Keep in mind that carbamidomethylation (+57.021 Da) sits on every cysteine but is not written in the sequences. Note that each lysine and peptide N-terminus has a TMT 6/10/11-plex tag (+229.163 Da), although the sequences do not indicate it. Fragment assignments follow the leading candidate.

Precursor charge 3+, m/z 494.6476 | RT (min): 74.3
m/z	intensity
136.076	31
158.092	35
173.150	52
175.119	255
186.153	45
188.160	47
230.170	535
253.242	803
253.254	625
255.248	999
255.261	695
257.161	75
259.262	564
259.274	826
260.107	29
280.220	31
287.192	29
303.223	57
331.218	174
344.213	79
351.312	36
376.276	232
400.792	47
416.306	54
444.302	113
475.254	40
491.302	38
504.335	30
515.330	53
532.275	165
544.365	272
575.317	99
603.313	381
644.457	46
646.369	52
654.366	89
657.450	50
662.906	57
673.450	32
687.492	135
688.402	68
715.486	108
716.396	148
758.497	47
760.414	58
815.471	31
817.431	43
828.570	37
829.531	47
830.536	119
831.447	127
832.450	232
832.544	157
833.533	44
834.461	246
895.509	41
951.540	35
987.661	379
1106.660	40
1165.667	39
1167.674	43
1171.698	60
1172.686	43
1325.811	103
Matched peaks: 376.276 [y1 +K], 491.302 [y2 +D], 654.366 [y3 +Y], 895.509 [y6 +GAI], 715.486 [b3 +KGA], 828.570 [b4 +I], 1106.660 [b6 +YD], 687.492 [a3], 136.076 [Y immonium], 230.170 [intact tag]
Suggested sequence: KGAIYDK, fairly high, 90%
PTMs: only the fixed ones
Elemental formula: C60[13C]12H119N12[15N]3O17
Monoisotopic mass: 1480.9222 Da
Precursor mass error: -0.8 ppm
Share of listed intensity explained: 12%
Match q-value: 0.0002
Order not shown by the fragments: G2-A3
Further peaks fit a co-eluting peptide: NMGAIVR, 2+, precursor 495.29. Ions: 175.119 [y1], 475.254 [b2], 515.330 [y5], 532.275 [b3], 603.313 [b4], 646.369 [y6], 716.396 [b5]

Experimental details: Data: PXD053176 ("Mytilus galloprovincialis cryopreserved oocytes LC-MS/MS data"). The sample material stems from Mytilus galloprovincialis. Sample conditions: material: oocytes; multiplexed conditions: seawater control, DMSO 1.5 M, ethylene glycol 1.5 M, each cryoprotectant with flash freezing or monitored slow freezing; fraction: 6. Proteins were proteolysed with trypsin. The instrument used was LTQ Orbitrap Elite.